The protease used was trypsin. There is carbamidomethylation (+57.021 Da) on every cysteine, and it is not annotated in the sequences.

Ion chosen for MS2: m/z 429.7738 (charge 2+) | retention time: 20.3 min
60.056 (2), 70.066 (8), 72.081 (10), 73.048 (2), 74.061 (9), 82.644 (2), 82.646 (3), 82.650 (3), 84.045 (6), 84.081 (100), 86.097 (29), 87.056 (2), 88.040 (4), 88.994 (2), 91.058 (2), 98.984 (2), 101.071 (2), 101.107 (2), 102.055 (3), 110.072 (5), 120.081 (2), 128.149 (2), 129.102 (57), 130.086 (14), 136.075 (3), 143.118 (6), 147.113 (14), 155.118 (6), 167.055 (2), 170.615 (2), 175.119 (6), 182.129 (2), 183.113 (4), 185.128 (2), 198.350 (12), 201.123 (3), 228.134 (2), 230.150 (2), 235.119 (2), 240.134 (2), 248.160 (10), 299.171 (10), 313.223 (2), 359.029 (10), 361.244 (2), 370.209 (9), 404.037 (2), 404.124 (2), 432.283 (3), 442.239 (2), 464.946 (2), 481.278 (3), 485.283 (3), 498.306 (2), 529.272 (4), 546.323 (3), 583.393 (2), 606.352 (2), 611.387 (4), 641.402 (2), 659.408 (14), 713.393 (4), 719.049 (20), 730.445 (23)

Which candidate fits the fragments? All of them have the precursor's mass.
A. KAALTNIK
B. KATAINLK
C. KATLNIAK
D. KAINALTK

Candidate D. Matched b and y ion counts: 3 for A, 3 for B, 4 for C and 10 for D.

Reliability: 0.99
Peak annotations: 147.113: y1 | 248.160: y2 | 361.244: y3 | 432.283: y4 | 546.323: y5 | 659.408: y6 | 730.445: y7 | 313.223: b3 | 498.306: b5 | 611.387: b6 | 129.102: y1-H2O | 130.086: y1-NH3 | 230.150: y2-H2O | 641.402: y6-H2O | 182.129: b2-H2O | 183.113: b2-NH3 | 481.278: b5-NH3 | 101.107: a1 | 583.393: a6 | 299.171: int. AIN | 370.209: int. AINA | 74.061: imm. T | 84.081: imm. K-NH3 | 86.097: imm. L/I | 87.056: imm. N